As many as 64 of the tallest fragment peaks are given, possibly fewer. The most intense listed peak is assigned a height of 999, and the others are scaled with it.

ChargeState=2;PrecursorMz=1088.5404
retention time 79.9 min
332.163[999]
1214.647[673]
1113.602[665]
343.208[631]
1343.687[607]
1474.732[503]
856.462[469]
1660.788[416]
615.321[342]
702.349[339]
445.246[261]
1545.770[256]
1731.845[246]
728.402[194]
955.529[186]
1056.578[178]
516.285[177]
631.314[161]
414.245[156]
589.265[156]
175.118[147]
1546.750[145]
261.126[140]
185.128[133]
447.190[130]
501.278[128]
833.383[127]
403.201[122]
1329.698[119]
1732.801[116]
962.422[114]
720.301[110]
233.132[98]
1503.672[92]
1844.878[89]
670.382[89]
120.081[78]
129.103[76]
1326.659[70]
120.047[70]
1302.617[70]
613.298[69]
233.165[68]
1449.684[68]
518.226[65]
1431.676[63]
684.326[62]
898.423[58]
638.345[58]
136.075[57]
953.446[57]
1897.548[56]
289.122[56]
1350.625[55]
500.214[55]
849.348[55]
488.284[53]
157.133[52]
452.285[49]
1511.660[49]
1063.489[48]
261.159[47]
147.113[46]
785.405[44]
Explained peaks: 175.118 [y1 +R]; 343.208 [y3 +PA]; 414.245 [y4 +A]; 501.278 [y5 +S]; 615.321 [y6 +N]; 728.402 [y7 +I]; 856.462 [y8 +Q]; 955.529 [y9 +V]; 1056.578 [y10 +T]; 1113.602 [y11 +G]; 1214.647 [y12 +T]; 1343.687 [y13 +E]; 1474.732 [y14 +M]; 1545.770 [y15 +A]; 1660.788 [y16 +D]; 1731.845 [y17 +A]; 185.128 [b2 +AI]; 332.163 [b3 +M[Oxidation]]; 445.246 [b4 +I]; 516.285 [b5 +A]; 631.314 [b6 +D]; 702.349 [b7 +A]; 833.383 [b8 +M]; 962.422 [b9 +E]; 1063.489 [b10 +T]; 1326.659 [y13-NH3]; 452.285 [b5-CH4SO]; 613.298 [b6-H2O]; 638.345 [b7-CH4SO]; 1302.617 [b13-H2O]; 157.133 [a2]; 233.132 [internal IM[Oxidation]-CO]; 261.126 [internal IM[Oxidation]]; 447.190 [internal M[Oxidation]IAD]
Rank 1: AIM[Oxidation]IADAMETGTVQINSAPAR
Confidence: almost certain
Molecular formula: C90H154N26O32S2
Calculated monoisotopic mass: 2175.0664 Da
Cleavages seen: 18 of 20
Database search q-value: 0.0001

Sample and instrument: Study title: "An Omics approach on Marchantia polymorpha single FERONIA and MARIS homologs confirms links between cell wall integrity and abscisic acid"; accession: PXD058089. The sample analysed here came from Marchantia polymorpha. Sample details: run type: fraction series; material: thallus with rhizoids; pooled conditions: Tak-1, Tak-2, Mpfer-1, Mpmri-1; extract: strong cation exchange fractionation; fraction: SCX fraction 6. Digest: trypsin. Data were collected with HCD fragmentation on Q Exactive Plus.